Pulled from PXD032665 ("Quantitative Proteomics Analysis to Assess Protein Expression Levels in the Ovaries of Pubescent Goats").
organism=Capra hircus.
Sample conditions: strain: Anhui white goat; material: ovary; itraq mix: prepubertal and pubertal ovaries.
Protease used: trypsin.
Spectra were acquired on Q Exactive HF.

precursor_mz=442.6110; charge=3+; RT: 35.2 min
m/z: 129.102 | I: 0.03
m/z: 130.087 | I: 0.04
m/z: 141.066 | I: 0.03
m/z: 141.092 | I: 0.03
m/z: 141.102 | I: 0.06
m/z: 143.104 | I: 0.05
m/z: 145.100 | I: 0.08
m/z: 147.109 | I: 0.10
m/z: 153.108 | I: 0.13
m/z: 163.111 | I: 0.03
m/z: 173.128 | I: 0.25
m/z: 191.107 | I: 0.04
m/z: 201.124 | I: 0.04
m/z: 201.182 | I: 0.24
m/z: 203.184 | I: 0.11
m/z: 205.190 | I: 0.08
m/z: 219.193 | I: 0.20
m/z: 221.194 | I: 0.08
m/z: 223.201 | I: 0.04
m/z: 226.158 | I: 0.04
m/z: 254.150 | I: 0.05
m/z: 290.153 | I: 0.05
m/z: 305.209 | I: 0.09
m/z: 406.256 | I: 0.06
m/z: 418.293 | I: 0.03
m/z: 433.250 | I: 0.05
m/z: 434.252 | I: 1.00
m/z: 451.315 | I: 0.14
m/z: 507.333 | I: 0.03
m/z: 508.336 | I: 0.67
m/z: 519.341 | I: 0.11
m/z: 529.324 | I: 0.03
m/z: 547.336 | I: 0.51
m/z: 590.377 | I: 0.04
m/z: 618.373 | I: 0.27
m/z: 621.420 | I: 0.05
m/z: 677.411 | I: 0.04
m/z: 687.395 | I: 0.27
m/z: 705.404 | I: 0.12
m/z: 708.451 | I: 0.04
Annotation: 451.315 [y1 +K[+304.2054]], 508.336 [y2 +G], 621.420 [y3 +L], 708.451 [y4 +S], 434.252 [b1 +[+304.2054]-E], 547.336 [b2 +L], 618.373 [b3 +A], 705.404 [b4 +S], 529.324 [b2-H2O], 687.395 [b4-H2O], 406.256 [a1], 519.341 [a2], 590.377 [a3], 677.411 [a4], 305.209 [tag ion]
Possible peptides:
1. [+304.2054]-ELASLGK[+304.2054], confident, 99%
Modified residues: an iTRAQ 8-plex tag on the N-terminus and an iTRAQ 8-plex tag on K7
Monoisotopic mass: 1324.8176 Da
Error: -4.8 ppm
Matched intensity: 64%
Bonds covered: 6 of 6
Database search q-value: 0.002
Protein's organism: Capra hircus
Measured neutral mass: 1324.811 Da
Residues whose order the peaks leave open: none